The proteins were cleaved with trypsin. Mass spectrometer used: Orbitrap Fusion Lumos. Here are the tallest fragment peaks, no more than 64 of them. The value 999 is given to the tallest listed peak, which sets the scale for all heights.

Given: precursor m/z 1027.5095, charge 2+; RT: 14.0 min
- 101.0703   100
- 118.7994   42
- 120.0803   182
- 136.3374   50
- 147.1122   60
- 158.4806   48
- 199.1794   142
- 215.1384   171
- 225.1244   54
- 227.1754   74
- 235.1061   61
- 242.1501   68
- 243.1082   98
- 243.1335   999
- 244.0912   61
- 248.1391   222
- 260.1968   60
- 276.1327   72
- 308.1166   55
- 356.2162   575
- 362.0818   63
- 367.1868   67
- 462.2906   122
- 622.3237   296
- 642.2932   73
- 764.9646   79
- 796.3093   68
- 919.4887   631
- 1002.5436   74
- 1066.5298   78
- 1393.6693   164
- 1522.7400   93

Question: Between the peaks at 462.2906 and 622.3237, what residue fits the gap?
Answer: Here the gap is 160.0331, a match for cysteine (C) with carbamidomethylation with its residue mass of 160.0306.

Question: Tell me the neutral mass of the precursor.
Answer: 2053.004 Da, the result of (m/z minus 1.00728) times 2.

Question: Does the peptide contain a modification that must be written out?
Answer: Yes. Modification(s): oxidation on M9 and carbamidomethylation on C13.

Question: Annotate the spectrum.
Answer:
101.0703 → Imm-Q
120.0803 → Imm-F
147.1122 → y1
199.1794 → internal LI-CO
215.1384 → a2
225.1244 → b2-H2O
227.1754 → internal LI
242.1501 → internal IQ
243.1335 → b2
244.0912 → internal QD
260.1968 → y2
356.2162 → b3
462.2906 → y4
622.3237 → y5
919.4887 → y8
1066.5298 → y9
1393.6693 → y12-CH4SO

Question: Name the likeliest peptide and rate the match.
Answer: IELIQDFEM(ox)PTVC(cam)TTIK
Confidence: 0.99
Next best: none

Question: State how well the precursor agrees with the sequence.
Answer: The error is -3.3 ppm relative to the theoretical m/z of 1027.5129.

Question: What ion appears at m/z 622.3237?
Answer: The m/z 622.3237 peak is y5, meaning the last 5 residues (CTTIK), charge 1+.